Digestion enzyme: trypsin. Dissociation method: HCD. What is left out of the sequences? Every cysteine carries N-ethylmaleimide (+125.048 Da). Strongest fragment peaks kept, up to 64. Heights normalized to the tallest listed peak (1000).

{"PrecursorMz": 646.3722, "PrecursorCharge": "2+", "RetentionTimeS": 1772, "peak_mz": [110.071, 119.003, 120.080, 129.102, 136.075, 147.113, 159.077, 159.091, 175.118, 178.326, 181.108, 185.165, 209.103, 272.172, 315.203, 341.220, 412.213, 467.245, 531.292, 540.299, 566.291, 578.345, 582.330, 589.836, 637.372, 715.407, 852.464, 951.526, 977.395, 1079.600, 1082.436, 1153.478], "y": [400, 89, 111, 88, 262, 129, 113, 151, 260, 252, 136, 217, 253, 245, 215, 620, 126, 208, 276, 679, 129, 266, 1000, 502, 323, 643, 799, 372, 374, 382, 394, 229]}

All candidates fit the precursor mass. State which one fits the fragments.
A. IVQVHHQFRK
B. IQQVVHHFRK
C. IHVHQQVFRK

IVQVHHQFRK (A). The b and y ion matches total 9 for A, 2 for B and 2 for C.

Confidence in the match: high
Interpreted peaks: 147.11 y1 +K; 578.35 y4 +QFR; 715.41 y5 +H; 852.46 y6 +H; 951.53 y7 +V; 1079.60 y8 +Q; 540.30 y8^2+; 589.84 y9^2+ +V; 341.22 b3 +IVQ; 129.10 y1-18; 185.17 a2; 637.37 p-18^2+; 110.07 imm(H); 120.08 imm(F)